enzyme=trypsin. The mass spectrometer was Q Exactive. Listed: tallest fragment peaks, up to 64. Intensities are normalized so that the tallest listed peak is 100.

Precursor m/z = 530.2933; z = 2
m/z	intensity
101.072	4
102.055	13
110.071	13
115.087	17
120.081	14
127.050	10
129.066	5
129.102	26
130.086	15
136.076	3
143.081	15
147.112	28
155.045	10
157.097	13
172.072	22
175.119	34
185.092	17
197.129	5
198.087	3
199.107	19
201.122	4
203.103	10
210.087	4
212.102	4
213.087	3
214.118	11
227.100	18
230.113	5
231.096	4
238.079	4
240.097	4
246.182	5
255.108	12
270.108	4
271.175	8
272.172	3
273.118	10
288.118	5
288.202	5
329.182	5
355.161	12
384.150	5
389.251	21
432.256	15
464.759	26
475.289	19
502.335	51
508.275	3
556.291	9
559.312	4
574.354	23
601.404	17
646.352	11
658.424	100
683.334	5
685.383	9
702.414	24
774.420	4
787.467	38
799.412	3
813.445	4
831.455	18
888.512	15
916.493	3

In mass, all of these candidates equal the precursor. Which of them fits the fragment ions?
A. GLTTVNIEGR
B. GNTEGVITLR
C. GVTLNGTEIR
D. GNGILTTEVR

Selected: B, GNTEGVITLR. Matching b and y ions: 1 for A, 10 for B, 3 for C and 3 for D.

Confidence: very high, 99%
Fragment ions:
- 658.424: y6
- 502.335: y4
- 787.467: y7
- 175.119: y1
- 129.102: internal-GV-CO
- 172.072: b2
- 389.251: y3
- 601.404: y5
- 888.512: y8
- 102.055: immonium E
- 157.097: internal-GV
- 255.108: b3-H2O
- 203.103: internal-TE-CO
- 273.118: b3
- 155.045: b2-NH3
- 271.175: y2-NH3
- 288.202: y2
- 384.150: b4-H2O
- 288.118: internal-TEG
- 270.108: internal-TEG-H2O
- 231.096: internal-TE
- 213.087: internal-TE-H2O